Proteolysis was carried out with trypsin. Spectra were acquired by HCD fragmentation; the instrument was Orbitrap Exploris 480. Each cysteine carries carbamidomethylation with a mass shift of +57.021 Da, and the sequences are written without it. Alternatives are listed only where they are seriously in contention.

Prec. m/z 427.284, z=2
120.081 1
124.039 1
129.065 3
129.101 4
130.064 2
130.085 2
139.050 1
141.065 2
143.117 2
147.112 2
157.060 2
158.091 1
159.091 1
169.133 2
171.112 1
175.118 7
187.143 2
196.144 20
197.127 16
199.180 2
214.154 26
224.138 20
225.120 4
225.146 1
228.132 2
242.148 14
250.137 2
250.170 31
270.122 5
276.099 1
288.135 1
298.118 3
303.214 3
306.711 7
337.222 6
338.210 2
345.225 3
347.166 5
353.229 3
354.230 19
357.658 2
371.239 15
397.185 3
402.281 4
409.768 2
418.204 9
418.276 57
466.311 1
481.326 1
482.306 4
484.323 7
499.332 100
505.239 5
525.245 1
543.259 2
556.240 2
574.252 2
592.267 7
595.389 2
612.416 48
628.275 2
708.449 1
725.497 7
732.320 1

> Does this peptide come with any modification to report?
No, none.

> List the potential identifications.
QLLPVRK
Estimated confidence: 0.99

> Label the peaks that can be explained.
- y1, 147.11
- y2, 303.21
- y3, 402.28
- y4, 499.33
- y4^2+, 250.17
- y5, 612.42
- y5^2+, 306.71
- y6, 725.50
- b2, 242.15
- b6^2+, 354.23
- y1-18, 129.10
- y1-17, 130.09
- y4-18, 481.33
- y4-17, 482.31
- y5-17, 595.39
- b2-18, 224.14
- b2-17, 225.12
- b3-18, 337.22
- b3-17, 338.21
- b6-18^2+, 345.23
- a2, 214.15
- precursor-18^2+, 418.28
- internal PV-28, 169.13
- internal PV, 197.13
- internal PVR, 353.23
- internal LPVR, 466.31

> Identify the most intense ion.
Peak at m/z 499.332, assigned y4: the last 4 residues (PVRK), charge 1+.

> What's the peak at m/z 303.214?
The signal at m/z 303.214 corresponds to y2, namely the last 2 residues (RK), charge 1+.

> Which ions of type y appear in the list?
y1, y2, y3, y4, y5 and y6.